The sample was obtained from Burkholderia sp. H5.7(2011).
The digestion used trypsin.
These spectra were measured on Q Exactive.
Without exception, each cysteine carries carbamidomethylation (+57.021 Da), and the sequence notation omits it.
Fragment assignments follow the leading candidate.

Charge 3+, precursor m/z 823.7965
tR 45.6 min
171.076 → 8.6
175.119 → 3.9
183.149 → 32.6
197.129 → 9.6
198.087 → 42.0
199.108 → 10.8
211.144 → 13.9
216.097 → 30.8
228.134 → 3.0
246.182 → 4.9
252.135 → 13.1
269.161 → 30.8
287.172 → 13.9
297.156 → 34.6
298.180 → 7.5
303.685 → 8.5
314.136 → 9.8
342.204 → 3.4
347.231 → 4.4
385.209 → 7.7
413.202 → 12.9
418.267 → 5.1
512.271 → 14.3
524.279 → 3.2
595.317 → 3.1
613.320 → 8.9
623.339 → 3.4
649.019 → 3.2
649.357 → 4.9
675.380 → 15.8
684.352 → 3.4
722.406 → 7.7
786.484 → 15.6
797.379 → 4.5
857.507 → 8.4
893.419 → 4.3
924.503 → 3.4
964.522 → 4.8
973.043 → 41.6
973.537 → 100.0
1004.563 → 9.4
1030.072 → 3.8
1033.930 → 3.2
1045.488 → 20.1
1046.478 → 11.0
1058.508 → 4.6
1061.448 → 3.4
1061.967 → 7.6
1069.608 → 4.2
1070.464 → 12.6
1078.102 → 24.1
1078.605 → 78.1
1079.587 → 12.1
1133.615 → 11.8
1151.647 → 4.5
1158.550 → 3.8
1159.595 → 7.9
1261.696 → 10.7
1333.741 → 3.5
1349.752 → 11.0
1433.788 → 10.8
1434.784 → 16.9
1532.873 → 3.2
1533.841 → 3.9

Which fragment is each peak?
- 246.182: y2
- 347.231: y3
- 418.267: y4
- 786.484: y8
- 857.507: y9
- 1004.563: y10
- 1133.615: y11
- 1261.696: y12
- 1433.788: y14
- 1532.873: y15
- 924.503: y18++
- 973.043: y19++
- 1078.102: y21++
- 216.097: b3
- 964.522: y19-NH3++
- 1069.608: y21-NH3++
- 198.087: b3-H2O
- 297.156: b4-H2O
- 314.136: PTD internal
- 413.202: PTDV internal
- 512.271: PTDVV internal
- 613.320: PTDVVT internal
- 623.339: PIPTDV internal
- 1434.784: y14 M+1

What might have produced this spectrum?
GASVPIPTDVVTAKEFAPTAVATVK, 0.99

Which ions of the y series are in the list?
y2, y3, y4, y8, y9, y10, y11, y12, y14, y15, y18, y19 and y21.